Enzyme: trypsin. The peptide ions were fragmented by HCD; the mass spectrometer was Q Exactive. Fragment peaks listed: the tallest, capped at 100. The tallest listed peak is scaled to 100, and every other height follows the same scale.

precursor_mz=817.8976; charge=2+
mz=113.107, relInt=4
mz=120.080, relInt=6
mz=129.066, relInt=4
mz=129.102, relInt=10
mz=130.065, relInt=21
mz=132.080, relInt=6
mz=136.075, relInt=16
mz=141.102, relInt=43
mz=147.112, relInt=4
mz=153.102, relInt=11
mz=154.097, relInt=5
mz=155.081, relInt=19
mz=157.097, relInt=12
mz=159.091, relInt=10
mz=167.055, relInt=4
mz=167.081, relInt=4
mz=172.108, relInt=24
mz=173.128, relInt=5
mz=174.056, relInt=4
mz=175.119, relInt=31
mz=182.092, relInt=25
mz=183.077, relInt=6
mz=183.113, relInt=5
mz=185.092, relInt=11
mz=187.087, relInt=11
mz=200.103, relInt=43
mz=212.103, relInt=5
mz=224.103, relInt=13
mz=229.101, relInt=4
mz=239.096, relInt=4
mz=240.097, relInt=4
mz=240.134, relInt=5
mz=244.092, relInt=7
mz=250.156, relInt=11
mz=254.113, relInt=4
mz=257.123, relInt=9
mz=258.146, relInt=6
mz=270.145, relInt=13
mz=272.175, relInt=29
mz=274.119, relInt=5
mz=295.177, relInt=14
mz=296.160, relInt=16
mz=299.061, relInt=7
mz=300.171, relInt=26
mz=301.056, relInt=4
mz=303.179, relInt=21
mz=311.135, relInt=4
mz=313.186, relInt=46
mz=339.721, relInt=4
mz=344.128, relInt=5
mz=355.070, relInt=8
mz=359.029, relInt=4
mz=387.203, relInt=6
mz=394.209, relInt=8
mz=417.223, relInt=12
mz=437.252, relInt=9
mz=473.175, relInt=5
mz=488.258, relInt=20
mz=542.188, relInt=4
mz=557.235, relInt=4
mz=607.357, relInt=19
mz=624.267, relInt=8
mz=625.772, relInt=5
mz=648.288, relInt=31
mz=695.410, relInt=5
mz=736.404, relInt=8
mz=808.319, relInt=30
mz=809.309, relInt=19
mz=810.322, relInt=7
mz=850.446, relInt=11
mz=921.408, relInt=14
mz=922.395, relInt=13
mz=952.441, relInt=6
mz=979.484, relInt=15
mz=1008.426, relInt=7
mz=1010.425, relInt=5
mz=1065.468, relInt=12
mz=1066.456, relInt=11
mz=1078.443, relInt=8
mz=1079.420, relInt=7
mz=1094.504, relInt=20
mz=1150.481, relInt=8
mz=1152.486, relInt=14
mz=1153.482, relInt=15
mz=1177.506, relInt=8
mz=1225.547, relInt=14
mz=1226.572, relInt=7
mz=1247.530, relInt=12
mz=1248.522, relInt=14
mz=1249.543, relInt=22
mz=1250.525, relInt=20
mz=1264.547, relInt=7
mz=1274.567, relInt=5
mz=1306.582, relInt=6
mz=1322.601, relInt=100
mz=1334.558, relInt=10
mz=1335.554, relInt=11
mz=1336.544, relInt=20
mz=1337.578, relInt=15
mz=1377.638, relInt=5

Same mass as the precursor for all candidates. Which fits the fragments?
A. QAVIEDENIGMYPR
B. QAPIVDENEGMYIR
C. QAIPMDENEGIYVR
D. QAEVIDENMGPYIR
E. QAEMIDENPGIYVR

C

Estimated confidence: secure
What each peak is:
* 136.08 = immonium Y
* 172.11 = a2
* 175.12 = y1
* 182.09 = b2-H2O
* 183.08 = b2-NH3
* 200.10 = b2
* 295.18 = b3-H2O
* 296.16 = b3-NH3
* 313.19 = b3
* 344.13 = int. PMD
* 437.25 = y3
* 607.36 = y5
* 736.40 = y6
* 850.45 = y7
* 979.48 = y8
* 1010.43 = b9-H2O
* 1094.50 = y9
* 1225.55 = y10
* 1322.60 = y11